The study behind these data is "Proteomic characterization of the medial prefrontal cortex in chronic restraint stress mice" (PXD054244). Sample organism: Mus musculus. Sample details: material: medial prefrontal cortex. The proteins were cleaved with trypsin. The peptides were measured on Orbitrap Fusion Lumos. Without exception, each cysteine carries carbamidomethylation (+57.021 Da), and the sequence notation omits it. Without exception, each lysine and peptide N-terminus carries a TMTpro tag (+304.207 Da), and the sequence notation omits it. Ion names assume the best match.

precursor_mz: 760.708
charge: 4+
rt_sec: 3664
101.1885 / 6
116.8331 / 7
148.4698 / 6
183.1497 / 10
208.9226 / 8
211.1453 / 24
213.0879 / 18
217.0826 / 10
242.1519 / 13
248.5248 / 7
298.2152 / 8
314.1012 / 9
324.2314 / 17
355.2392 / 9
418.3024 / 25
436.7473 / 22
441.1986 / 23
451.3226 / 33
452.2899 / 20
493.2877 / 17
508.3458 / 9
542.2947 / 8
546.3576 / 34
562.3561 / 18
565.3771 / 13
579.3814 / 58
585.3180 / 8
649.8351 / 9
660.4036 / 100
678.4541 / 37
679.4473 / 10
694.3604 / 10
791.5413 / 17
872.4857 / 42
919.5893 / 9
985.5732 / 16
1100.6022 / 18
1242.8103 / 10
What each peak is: b3 (660.4036) | y2 (579.3814) | b5 (872.4857) | y3 (678.4541) | b2 (546.3576) | y1 (451.3226) | b1 (418.3024) | LP internal (211.1453) | PDLD internal (441.1986) | PLLQ internal (452.2899) | PD internal (213.0879) | b7 (1100.6022) | y2-NH3 (562.3561) | y4 (791.5413) | LPL internal (324.2314) | b6 (985.5732) | PLLQL internal (565.3771) | LQ internal (242.1519) | LP-CO internal (183.1497) | SE internal (217.0826) | y8 (1242.8103) | LLQ internal (355.2392) | y5 (919.5893) | ALL internal (298.2152)
Best candidate: LQNPDLDSEALLALPLLQLVQK
Chance of being right: 0.99
Modifications: only the fixed ones
Formula: C126[13C]14H237N29[15N]4O40
Intensity explained: 81%
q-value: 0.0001
Residues the ladder does not order: P4-D5, S8-L14, P15-L17